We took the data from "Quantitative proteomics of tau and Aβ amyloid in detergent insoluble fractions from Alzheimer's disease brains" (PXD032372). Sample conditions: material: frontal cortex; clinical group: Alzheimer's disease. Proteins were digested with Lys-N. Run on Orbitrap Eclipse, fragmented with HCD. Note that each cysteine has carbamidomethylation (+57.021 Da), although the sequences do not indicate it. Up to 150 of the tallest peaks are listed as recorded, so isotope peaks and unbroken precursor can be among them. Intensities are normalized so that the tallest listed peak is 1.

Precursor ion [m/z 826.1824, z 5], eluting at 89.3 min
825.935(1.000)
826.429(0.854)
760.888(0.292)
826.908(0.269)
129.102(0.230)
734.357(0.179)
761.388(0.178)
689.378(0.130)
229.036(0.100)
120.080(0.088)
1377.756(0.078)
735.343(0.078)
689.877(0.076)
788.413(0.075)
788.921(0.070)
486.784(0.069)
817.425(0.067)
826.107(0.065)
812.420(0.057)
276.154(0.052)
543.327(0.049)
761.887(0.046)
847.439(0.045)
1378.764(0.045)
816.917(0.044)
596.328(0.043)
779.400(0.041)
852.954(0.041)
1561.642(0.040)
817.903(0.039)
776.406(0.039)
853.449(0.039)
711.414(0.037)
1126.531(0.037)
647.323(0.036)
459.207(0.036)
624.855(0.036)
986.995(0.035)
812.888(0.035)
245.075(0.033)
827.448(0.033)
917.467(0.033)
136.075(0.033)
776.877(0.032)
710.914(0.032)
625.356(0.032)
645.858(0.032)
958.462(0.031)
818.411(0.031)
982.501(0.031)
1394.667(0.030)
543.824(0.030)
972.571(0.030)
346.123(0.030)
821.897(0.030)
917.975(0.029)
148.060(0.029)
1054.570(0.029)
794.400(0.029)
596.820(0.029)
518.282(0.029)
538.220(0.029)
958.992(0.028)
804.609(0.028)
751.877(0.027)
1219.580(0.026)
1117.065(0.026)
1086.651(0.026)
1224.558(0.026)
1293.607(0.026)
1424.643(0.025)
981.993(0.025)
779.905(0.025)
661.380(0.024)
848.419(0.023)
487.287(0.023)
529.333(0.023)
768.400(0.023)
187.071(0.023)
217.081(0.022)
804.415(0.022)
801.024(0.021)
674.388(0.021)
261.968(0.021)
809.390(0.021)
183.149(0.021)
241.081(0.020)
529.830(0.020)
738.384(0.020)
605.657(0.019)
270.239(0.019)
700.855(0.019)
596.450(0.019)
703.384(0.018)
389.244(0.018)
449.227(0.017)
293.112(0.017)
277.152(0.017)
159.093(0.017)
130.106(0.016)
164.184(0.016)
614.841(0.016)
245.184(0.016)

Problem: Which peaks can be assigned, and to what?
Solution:
* 148.060 = y1
* 276.154 = y2
* 389.244 = y3
* 518.282 = y4
* 647.323 = y5
* 734.357 = y6
* 847.439 = y7
* 1561.642 = y13
* 674.388 = b5
* 972.571 = b8
* 486.784 = b8++
* 543.327 = b9++
* 624.855 = b10++
* 1377.756 = b11
* 689.378 = b11++
* 852.954 = b14++
* 917.467 = b15++
* 981.993 = b16++
* 1126.531 = b18++
* 1219.580 = b19++
* 958.462 = y8-H2O
* 346.123 = internal SEE
* 459.207 = internal EISE
* 120.080 = imm F
* 136.075 = imm Y
* 159.093 = imm W
* 487.287 = b8++ M+1
* 543.824 = b9++ M+1
* 625.356 = b10++ M+1
* 689.877 = b11++ M+1
* 853.449 = b14++ M+1
* 917.975 = b15++ M+1
* 982.501 = b16++ M+1
* 1378.764 = b11 M+1

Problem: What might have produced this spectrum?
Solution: KRFEIINAIYEPTEEECEWKPDEEDEISEELKE - confident, 99%

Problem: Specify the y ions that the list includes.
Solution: y1, y2, y3, y4, y5, y6, y7 and y13.

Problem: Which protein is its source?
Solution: Nucleosome assembly protein 1-like 1 (NAP1L1, P55209), residues 116 to 148.

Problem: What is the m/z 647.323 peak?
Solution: It is y5 at m/z 647.323: the last 5 residues (EELKE), charge 1+.

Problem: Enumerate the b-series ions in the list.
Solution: b5, b8, b9, b10, b11, b14, b15, b16, b18 and b19.